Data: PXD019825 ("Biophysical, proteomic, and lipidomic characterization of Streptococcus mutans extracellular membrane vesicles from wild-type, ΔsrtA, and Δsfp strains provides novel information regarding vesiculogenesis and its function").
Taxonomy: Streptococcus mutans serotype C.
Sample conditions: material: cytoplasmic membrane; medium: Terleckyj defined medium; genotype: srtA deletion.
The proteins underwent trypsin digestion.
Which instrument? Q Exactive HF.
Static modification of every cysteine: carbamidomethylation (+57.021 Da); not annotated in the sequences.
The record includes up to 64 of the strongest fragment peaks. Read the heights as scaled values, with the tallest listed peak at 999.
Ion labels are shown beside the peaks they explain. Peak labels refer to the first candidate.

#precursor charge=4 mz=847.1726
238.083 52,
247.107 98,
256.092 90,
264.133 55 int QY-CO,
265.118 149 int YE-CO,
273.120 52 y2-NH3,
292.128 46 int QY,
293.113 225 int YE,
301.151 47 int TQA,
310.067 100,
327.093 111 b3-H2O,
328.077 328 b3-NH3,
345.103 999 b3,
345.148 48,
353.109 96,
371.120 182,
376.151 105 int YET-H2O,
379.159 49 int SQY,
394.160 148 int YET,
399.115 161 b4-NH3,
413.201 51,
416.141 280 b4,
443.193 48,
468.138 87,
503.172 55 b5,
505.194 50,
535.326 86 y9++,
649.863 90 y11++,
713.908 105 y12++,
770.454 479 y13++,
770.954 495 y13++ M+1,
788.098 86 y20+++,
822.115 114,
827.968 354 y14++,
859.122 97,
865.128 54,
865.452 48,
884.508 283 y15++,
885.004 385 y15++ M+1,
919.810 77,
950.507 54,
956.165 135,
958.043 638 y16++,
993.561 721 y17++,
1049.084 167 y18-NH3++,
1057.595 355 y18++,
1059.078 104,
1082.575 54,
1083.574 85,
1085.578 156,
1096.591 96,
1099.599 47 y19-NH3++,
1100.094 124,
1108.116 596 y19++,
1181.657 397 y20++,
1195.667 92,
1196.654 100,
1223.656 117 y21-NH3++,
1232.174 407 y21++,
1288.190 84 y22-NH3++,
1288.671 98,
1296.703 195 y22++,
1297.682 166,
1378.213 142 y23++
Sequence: DNDASQYETFTQAFIDLKNDRINGLLIDR
Assignment confidence: secure, 99%
Runners-up: none close
Modifications: none | Elemental formula: C147H229N41O51 | Precursor error: +0.8 ppm | Bond coverage: 17 of 28 | Species: Streptococcus mutans